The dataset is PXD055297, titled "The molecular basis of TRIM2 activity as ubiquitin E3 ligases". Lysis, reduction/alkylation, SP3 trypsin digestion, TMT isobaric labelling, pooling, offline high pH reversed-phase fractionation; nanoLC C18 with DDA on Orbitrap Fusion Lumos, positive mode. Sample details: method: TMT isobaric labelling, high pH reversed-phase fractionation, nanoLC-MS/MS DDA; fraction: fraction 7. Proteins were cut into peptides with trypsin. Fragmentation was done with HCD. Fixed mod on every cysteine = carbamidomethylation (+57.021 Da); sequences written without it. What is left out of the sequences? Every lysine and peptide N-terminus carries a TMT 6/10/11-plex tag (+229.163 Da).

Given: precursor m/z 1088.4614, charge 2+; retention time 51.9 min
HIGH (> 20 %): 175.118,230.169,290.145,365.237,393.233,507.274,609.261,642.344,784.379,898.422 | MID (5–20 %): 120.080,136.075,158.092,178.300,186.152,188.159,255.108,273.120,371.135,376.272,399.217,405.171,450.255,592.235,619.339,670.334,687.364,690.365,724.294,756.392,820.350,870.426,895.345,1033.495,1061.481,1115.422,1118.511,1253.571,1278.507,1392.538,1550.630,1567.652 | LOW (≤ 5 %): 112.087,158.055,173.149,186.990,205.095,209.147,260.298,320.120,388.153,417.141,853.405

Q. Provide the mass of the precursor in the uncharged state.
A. Taking the proton mass 1.00728 off the m/z and then multiplying by 2 gives 2174.908 Da.

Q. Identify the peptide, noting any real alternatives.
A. YGGYNNYGYGNDGFDDR
P(correct): 0.99

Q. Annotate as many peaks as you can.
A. y2 (290.145) | cleaved tag (230.169) | y5 (609.261) | y1 (175.118) | b1 (393.233) | b5 (784.379) | b6 (898.422) | b3 (507.274) | a4 (642.344) | a1 (365.237) | b8 (1118.511) | b2 (450.255) | a7 (1033.495) | b7 (1061.481) | immonium Y (136.075) | b4 (670.334) | y2-NH3 (273.120) | y10 (1115.422) | y1-NH3 (158.092) | a6 (870.426) | y5-NH3 (592.235) | y11 (1278.507) | y8 (895.345) | y12 (1392.538) | b12 (1567.652) | immonium F (120.080) | y6 (724.294) | b12-NH3 (1550.630) | y3 (405.171) | int. DGF (320.120) | immonium R-NH3 (112.087) | y3-NH3 (388.153) | int. GF (205.095)

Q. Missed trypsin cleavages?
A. No missed sites.

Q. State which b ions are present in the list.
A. b1, b2, b3, b4, b5, b6, b7, b8 and b12.

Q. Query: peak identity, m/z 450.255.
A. The ion b2 accounts for m/z 450.255: the first 2 residues (YG), charge 1+.